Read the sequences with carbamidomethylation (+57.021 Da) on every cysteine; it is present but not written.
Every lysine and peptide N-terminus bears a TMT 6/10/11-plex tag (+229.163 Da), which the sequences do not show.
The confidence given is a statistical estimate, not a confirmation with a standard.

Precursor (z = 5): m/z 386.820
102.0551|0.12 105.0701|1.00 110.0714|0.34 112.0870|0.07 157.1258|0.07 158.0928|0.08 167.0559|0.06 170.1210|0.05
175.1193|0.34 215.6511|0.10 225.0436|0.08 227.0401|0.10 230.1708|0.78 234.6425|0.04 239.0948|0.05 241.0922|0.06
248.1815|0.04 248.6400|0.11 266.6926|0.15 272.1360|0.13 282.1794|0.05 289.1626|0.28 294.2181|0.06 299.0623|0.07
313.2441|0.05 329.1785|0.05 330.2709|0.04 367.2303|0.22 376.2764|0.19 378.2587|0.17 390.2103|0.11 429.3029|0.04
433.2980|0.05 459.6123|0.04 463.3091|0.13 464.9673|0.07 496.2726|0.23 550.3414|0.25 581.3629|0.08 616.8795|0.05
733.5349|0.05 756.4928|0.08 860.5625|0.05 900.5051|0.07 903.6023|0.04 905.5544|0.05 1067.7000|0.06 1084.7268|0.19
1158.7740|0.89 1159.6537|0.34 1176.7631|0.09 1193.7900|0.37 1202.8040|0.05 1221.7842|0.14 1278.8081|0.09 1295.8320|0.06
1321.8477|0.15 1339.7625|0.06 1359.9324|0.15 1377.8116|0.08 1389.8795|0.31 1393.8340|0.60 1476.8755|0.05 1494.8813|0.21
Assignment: KIIRDHGDM(+15.99)TNR, 99%
Cleavages seen: 8 of 11 | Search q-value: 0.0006 | Protein: Pre-mRNA-processing-splicing factor 8 (PRPF8, Q6P2Q9) | Taxon: Homo sapiens | Order taken from the database: I2-D5
What each peak is:
intact tag: 230.1708
b8: 1393.8340
a6: 1193.7900
y1: 175.1193
immonium H: 110.0714
y2: 289.1626
b5: 1084.7268
b6: 1221.7842
y2-17: 272.1360
y3: 390.2103
b7: 1278.8081
y1-17: 158.0928
immonium R-17: 112.0870
b5-17: 1067.7000
b1^2: 294.2181
b9-64: 1476.8755

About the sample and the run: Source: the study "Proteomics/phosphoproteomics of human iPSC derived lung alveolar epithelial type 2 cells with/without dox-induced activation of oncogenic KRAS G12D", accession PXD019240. Organism: Homo sapiens. The sample: strain: iPSC line with NKX2-1 GFP and SFTPC tdTomato reporters; material: iPSC-derived alveolar epithelial type 2 cells; genotype: doxycycline-inducible KRAS G12D in AAVS1; extract: whole proteome; tmt mix: doxycycline vs vehicle. The digesting enzyme was trypsin. Tandem mass spectra were obtained on Q Exactive HF-X. Where isotope peaks gave a fragment's charge, it was converted to its singly charged m/z.